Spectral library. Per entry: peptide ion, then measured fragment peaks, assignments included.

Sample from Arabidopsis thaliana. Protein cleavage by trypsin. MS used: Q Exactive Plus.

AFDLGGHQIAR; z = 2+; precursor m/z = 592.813
	m/z 84.045 | rel 18 | ion imm. Q-NH3
	m/z 84.082 | rel 16
	m/z 86.097 | rel 50 | ion imm. L/I
	m/z 101.071 | rel 16 | ion imm. Q
	m/z 110.072 | rel 27 | ion imm. H
	m/z 120.081 | rel 69 | ion imm. F
	m/z 129.102 | rel 32
	m/z 130.065 | rel 29
	m/z 130.086 | rel 10
	m/z 136.076 | rel 57
	m/z 141.102 | rel 19
	m/z 143.118 | rel 15
	m/z 147.113 | rel 22
	m/z 157.134 | rel 11
	m/z 159.092 | rel 15
	m/z 159.113 | rel 27
	m/z 169.097 | rel 26
	m/z 171.113 | rel 28
	m/z 171.149 | rel 100
	m/z 175.119 | rel 25 | ion y1
	m/z 186.087 | rel 18
	m/z 186.124 | rel 26
	m/z 191.118 | rel 36 | ion a2
	m/z 199.144 | rel 55
	m/z 201.124 | rel 11
	m/z 219.113 | rel 18 | ion b2
	m/z 231.098 | rel 17
	m/z 235.145 | rel 15
	m/z 239.096 | rel 11
	m/z 241.082 | rel 14
	m/z 246.156 | rel 24 | ion y2
	m/z 259.092 | rel 22
	m/z 270.180 | rel 23
	m/z 285.011 | rel 11
	m/z 334.139 | rel 35 | ion b3
	m/z 355.070 | rel 37
	m/z 369.705 | rel 10 | ion y7^2
	m/z 426.245 | rel 20 | ion y8^2
	m/z 428.232 | rel 17
	m/z 434.262 | rel 44
	m/z 483.762 | rel 12 | ion y9^2
	m/z 507.796 | rel 26
	m/z 560.278 | rel 99
	m/z 588.352 | rel 62
	m/z 659.350 | rel 31
	m/z 681.382 | rel 12 | ion y6
	m/z 687.367 | rel 52
	m/z 703.381 | rel 15
	m/z 715.425 | rel 10
	m/z 716.399 | rel 11
	m/z 738.402 | rel 48 | ion y7
	m/z 758.405 | rel 13
	m/z 801.365 | rel 18
	m/z 817.462 | rel 13
	m/z 822.410 | rel 21
	m/z 850.488 | rel 10
	m/z 851.486 | rel 16 | ion y8
	m/z 855.459 | rel 33
	m/z 867.521 | rel 27
	m/z 872.413 | rel 11
	m/z 887.497 | rel 41
	m/z 956.414 | rel 19
	m/z 966.511 | rel 25 | ion y9
	m/z 985.475 | rel 14
Match probability: 99%